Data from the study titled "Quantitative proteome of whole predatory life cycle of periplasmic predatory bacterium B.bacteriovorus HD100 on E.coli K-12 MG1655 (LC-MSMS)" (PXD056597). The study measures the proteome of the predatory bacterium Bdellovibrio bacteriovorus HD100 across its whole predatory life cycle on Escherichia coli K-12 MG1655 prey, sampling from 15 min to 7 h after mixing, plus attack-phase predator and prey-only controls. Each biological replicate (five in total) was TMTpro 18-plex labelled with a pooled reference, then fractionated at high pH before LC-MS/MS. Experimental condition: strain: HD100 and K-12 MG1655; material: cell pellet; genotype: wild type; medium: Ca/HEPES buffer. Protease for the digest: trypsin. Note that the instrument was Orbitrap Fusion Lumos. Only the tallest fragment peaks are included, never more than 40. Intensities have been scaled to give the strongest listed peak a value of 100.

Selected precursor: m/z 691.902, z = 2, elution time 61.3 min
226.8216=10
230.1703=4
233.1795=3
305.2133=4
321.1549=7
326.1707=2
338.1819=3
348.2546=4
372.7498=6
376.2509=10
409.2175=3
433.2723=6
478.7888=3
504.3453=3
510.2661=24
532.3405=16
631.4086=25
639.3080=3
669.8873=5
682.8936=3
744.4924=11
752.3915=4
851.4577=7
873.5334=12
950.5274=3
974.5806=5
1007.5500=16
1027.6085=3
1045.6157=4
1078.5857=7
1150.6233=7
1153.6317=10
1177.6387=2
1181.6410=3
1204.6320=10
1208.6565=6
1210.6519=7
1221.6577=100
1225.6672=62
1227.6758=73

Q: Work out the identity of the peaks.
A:
338.1819,y2 +YR
409.2175,y3 +A
510.2661,y4 +T
639.3080,y5 +E
752.3915,y6 +L
851.4577,y7 +V
950.5274,y8 +V
1007.5500,y9 +G
376.2509,b1 +(+304.21)-A
433.2723,b2 +G
532.3405,b3 +V
631.4086,b4 +V
744.4924,b5 +L
873.5334,b6 +E
974.5806,b7 +T
1045.6157,b8 +A
321.1549,y2-NH3
1027.6085,b8-H2O
348.2546,a1
504.3453,a3
682.8936,p-H2O²⁺
305.2133,whole tag

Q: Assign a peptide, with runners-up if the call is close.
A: (+304.21)-AGVVLETAYR (very strong)

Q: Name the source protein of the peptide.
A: Adventurous gliding motility protein T (aglT, Q6MPL6), residues 180 to 189.

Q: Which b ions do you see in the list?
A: b1, b2, b3, b4, b5, b6, b7 and b8.

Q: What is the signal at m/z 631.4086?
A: m/z 631.4086 represents b4, namely the first 4 residues (AGVV), charge 1+.

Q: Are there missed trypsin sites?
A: None.